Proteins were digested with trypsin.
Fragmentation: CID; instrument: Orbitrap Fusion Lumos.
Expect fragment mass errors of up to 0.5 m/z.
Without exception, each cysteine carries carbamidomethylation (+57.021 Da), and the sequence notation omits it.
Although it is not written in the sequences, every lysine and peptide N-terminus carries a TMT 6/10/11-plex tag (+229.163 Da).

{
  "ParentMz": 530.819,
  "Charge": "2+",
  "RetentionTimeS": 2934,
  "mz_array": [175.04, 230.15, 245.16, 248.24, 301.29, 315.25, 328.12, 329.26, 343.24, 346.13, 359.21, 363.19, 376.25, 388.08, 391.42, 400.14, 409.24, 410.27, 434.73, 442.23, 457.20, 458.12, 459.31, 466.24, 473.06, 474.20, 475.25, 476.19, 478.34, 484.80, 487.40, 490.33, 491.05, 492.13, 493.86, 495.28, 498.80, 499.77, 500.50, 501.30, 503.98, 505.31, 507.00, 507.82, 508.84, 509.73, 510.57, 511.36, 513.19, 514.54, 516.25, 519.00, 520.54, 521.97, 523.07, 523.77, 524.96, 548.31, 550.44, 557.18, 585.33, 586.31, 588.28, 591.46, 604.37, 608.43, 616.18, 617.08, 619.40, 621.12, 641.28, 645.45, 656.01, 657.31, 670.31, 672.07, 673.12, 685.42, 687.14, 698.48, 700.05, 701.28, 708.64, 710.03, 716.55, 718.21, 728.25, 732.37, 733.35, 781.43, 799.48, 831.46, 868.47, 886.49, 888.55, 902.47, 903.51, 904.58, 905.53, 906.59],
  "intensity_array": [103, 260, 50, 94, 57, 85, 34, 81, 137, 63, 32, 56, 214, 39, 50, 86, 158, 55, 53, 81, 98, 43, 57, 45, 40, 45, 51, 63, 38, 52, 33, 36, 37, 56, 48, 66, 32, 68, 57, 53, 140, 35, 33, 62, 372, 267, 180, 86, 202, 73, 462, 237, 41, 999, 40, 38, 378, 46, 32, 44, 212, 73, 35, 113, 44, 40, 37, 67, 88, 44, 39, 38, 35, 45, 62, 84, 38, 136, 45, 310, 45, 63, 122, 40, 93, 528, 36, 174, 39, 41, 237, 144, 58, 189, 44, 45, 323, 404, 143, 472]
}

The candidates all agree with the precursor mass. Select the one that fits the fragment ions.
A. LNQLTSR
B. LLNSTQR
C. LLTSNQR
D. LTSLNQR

A (LNQLTSR).

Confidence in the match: very high
Ions assigned: 175.04 (y(1)), 315.25 (a(1)), 343.24 (b(1)), 346.13 (y(3)-NH3), 363.19 (y(3)), 457.20 (b(2)), 476.19 (y(4)), 521.97 (precursor-H2O^2+), 585.33 (b(3)), 604.37 (y(5)), 698.48 (b(4)), 718.21 (y(6)), 781.43 (b(5)-H2O), 799.48 (b(5)), 868.47 (b(6)-H2O), 886.49 (b(6))